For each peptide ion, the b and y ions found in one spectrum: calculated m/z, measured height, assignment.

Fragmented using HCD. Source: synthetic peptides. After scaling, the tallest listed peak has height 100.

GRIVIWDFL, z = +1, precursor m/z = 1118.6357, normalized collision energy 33
214.130 ... 8 <b2>
279.170 ... 4 <y2>
327.214 ... 3 <b3>
426.282 ... 5 <b4>
539.366 ... 7 <b5>
580.277 ... 2 <y4>
725.446 ... 4 <b6>
840.473 ... 100 <b7>
987.541 ... 6 <b8>

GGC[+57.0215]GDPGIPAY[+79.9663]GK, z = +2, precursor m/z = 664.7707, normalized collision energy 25
147.113 ... 1 <y1>
204.134 ... 5 <y2>
275.081 ... 11 <b3>
332.102 ... 4 <b4>
441.710 ... 6 <y8^2>
447.129 ... 30 <b5>
518.201 ... 4 <y4>
601.203 ... 4 <b7>
607.749 ... 4 <y11^2>
615.254 ... 100 <y5>
714.288 ... 67 <b8>
728.338 ... 2 <y6>
785.359 ... 6 <y7>
882.412 ... 76 <y8>
997.439 ... 4 <y9>
1054.460 ... 8 <y10>
1125.407 ... 1 <b11>

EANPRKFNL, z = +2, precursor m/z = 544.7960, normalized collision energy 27
132.102 ... 4 <y1>
201.087 ... 25 <b2>
246.145 ... 21 <y2>
315.130 ... 21 <b3>
387.735 ... 19 <y6^2>
393.213 ... 7 <y3>
422.227 ... 13 <b7^2>
444.756 ... 67 <y7^2>
479.249 ... 100 <b8^2>
480.275 ... 69 <y8^2>
521.308 ... 6 <y4>
568.284 ... 6 <b5>
677.409 ... 3 <y5>
696.379 ... 19 <b6>
774.462 ... 92 <y6>
843.447 ... 26 <b7>
888.505 ... 37 <y7>
957.490 ... 4 <b8>

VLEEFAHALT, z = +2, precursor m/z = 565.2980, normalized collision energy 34
120.066 ... 27 <y1>
213.160 ... 100 <b2>
233.150 ... 2 <y2>
342.202 ... 13 <b3>
413.708 ... 7 <b7^2>
441.246 ... 41 <y4>
449.227 ... 4 <b8^2>
471.245 ... 3 <b4>
512.283 ... 16 <y5>
618.313 ... 1 <b5>
659.351 ... 12 <y6>
689.350 ... 4 <b6>
788.394 ... 16 <y7>
826.409 ... 5 <b7>
897.446 ... 10 <b8>
917.436 ... 36 <y8>
1010.531 ... 2 <b9>
1030.520 ... 10 <y9>

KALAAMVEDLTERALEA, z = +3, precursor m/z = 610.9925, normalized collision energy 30
200.139 ... 3 <b2>
219.098 ... 22 <y2>
293.673 ... 2 <b6^2>
313.223 ... 9 <b3>
332.182 ... 5 <y3>
343.207 ... 9 <b7^2>
384.261 ... 13 <b4>
395.209 ... 5 <y7^2>
403.219 ... 1 <y4>
407.728 ... 8 <b8^2>
451.751 ... 2 <y8^2>
455.298 ... 29 <b5>
465.242 ... 13 <b9^2>
521.784 ... 3 <b10^2>
559.320 ... 13 <y5>
572.308 ... 12 <b11^2>
586.338 ... 72 <b6>
685.407 ... 49 <b7>
688.362 ... 34 <y6>
714.879 ... 28 <b13^2>
750.398 ... 100 <b14^2>
789.410 ... 81 <y7>
806.940 ... 99 <b15^2>
814.449 ... 15 <b8>
816.419 ... 1 <y15^2>
871.461 ... 55 <b16^2>
902.494 ... 12 <y8>
929.476 ... 60 <b9>
1017.521 ... 19 <y9>
1042.560 ... 9 <b10>
1146.564 ... 8 <y10>

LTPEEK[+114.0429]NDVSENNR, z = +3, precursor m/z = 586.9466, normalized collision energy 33
175.119 ... 5 <y1>
215.139 ... 23 <b2>
403.205 ... 12 <y3>
532.247 ... 16 <y4>
619.279 ... 100 <y5>
659.803 ... 3 <y10^2>
718.348 ... 21 <y6>
772.850 ... 53 <y12^2>
833.375 ... 9 <y7>
947.418 ... 14 <y8>
1189.556 ... 6 <y9>
1318.598 ... 6 <y10>

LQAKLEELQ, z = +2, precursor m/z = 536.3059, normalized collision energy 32
147.076 ... 100 <y1>
242.150 ... 28 <b2>
260.160 ... 18 <y2>
313.187 ... 7 <b3>
389.203 ... 1 <y3>
406.729 ... 5 <b7^2>
518.246 ... 1 <y4>
554.366 ... 6 <b5>
631.330 ... 2 <y5>
683.409 ... 10 <b6>
759.425 ... 5 <y6>
812.451 ... 31 <b7>
830.462 ... 30 <y7>
925.535 ... 12 <b8>
958.520 ... 3 <y8>

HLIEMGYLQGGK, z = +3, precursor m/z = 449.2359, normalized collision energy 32
147.113 ... 17 <y1>
204.134 ... 15 <y2>
251.150 ... 82 <b2>
251.653 ... 5 <y5^2>
261.156 ... 76 <y3>
364.234 ... 39 <b3>
389.214 ... 46 <y4>
493.277 ... 100 <b4>
502.298 ... 90 <y5>
624.317 ... 6 <b5>
665.362 ... 23 <y6>
681.339 ... 51 <b6>
722.383 ... 44 <y7>
844.402 ... 13 <b7>
853.424 ... 4 <y8>
957.486 ... 3 <b8>